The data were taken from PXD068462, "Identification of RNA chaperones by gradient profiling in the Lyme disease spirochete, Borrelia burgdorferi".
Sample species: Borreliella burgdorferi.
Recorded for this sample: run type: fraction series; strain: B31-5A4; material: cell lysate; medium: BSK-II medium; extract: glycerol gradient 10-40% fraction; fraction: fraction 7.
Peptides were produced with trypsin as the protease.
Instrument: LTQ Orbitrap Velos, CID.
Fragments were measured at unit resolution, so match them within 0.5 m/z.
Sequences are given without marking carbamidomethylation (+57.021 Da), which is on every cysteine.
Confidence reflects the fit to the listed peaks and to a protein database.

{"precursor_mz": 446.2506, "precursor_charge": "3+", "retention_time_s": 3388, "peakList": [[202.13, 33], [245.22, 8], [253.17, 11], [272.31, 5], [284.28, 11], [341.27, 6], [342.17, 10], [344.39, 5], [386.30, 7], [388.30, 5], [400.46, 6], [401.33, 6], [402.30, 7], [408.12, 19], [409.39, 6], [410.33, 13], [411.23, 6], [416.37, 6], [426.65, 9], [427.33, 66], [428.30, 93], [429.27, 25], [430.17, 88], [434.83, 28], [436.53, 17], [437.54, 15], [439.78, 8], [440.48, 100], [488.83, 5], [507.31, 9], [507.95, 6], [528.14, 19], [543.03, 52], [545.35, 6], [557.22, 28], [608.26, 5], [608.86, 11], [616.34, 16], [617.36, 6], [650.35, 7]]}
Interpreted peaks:
- 253.17: b2+
- 344.39: y6++
- 408.12: y11+++
- 416.37: y3+
- 440.48: precursor-H2O+++
- 507.31: y9++
- 543.03: y10++
- 545.35: y4+
- 616.34: y5+
- 617.36: y5+ isotope
- 650.35: b6+
Assignment: DHAVNLAAEKIR [99%]
Mods: none | Formula: C57H97N19O18 | Theoretical neutral mass: 1335.7259 Da | Intensity explained: 30% | Bond coverage: 7 of 11 | Taxon: Borreliella burgdorferi | Measured neutral mass: 1335.730 Da | Order not shown by the fragments: V4-L6, K10-R12